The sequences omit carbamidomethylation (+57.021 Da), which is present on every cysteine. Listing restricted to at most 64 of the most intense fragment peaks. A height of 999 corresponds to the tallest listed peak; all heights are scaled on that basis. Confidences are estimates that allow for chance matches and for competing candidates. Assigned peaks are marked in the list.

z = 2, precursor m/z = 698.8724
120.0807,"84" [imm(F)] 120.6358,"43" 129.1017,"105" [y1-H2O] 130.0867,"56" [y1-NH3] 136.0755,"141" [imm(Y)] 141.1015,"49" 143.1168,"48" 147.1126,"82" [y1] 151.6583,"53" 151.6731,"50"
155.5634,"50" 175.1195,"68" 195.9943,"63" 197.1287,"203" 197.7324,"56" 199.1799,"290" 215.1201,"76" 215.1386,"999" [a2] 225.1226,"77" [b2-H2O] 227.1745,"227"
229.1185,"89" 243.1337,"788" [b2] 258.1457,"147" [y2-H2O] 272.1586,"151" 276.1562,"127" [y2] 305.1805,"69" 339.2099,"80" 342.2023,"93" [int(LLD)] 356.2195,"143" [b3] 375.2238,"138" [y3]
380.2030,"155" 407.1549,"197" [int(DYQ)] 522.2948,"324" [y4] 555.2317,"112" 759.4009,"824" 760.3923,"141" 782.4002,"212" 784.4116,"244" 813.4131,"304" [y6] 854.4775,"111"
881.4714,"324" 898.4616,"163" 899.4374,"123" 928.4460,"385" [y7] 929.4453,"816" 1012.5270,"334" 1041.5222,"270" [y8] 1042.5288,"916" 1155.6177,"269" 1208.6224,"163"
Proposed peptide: ELLLDYQFVEK
Match confidence: 99%
Molecular formula: C66H101N13O20; Monoisotopic mass: 1395.7286 Da; Mass error: +1.2 ppm; Backbone bonds with an ion: 8 of 10; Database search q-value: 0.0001; Measured neutral mass: 1395.730 Da

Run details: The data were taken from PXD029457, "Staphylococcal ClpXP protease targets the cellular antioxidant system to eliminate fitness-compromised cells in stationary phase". The specimen is from Staphylococcus aureus. Digested with trypsin. Acquired on Orbitrap Fusion Lumos.